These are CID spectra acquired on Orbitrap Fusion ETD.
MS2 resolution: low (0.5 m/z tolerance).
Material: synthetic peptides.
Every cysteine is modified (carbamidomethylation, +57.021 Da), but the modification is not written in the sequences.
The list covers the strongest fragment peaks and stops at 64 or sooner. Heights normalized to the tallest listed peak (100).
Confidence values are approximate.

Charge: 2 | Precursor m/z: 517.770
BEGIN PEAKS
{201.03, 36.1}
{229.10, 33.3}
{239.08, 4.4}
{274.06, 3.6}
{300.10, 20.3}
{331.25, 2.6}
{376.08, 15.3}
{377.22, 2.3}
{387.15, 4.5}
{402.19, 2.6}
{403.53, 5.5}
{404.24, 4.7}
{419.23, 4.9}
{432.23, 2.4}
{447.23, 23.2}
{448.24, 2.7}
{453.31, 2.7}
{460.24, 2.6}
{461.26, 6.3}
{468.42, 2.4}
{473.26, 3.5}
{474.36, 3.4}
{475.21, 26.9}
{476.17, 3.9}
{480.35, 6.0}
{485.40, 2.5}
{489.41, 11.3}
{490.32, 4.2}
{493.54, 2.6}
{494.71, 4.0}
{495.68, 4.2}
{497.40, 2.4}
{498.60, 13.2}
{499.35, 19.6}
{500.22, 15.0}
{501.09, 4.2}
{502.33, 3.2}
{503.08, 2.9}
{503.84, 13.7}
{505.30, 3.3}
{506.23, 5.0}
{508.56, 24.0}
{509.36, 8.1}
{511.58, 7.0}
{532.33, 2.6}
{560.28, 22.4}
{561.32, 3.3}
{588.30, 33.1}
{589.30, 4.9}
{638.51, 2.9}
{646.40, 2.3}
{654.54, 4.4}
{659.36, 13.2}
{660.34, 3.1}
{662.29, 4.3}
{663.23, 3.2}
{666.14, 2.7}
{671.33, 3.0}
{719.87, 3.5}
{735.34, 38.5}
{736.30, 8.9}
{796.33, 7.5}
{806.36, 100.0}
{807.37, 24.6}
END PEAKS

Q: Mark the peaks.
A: y2 (239.08), y3 (376.08), y4 (475.21), y5 (588.30), y6 (735.34), y7 (806.36), b2 (229.10), b3 (300.10), b4 (447.23), b5 (560.28), b6 (659.36), b7 (796.33), a2 (201.03), a4 (419.23), a5 (532.33), prec-H2O++ (508.56), y3 isotope (377.22), b4 isotope (448.24), y4 isotope (476.17), b5 isotope (561.32), y5 isotope (589.30), b6 isotope (660.34), y6 isotope (736.30), y7 isotope (807.37)

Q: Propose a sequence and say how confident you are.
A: {"DIAFIVHGY": 0.99}

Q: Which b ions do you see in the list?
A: b2, b3, b4, b5, b6 and b7.